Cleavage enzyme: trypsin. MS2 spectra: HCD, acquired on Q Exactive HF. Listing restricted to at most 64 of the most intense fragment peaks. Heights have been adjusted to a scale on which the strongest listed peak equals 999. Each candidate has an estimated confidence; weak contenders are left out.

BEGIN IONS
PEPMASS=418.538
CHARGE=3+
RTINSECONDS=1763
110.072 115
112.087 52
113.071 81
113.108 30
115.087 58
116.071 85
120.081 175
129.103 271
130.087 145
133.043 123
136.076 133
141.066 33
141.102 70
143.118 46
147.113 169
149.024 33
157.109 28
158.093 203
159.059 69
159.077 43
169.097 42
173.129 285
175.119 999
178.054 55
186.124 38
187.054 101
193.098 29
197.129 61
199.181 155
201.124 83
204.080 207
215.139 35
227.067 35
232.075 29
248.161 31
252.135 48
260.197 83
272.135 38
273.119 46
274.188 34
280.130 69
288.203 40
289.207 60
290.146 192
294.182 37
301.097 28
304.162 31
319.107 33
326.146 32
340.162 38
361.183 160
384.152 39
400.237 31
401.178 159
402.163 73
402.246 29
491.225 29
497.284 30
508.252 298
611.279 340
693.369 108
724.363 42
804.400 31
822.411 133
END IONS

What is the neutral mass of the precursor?
First m/z − 1.00728, then × 3: 1252.592 Da.

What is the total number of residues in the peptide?
Residue count: 11.

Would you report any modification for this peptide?
Yes, the peptide is modified: carbamidomethylation on C3.

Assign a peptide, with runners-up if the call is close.
SLC(cam)AEGAYQVR
Posterior probability: 99%
Alternatives: none

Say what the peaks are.
y1 +R = 175.12, y2 +V = 274.19, y3 +Q = 402.25, y6 +GAY = 693.37, y7 +E = 822.41, b2 +SL = 201.12, y1-H2O = 157.11, y1-NH3 = 158.09, y7-H2O = 804.40, a2 = 173.13, imm(R-NH3) = 112.09, imm(C(cam)) = 133.04, imm(Y) = 136.08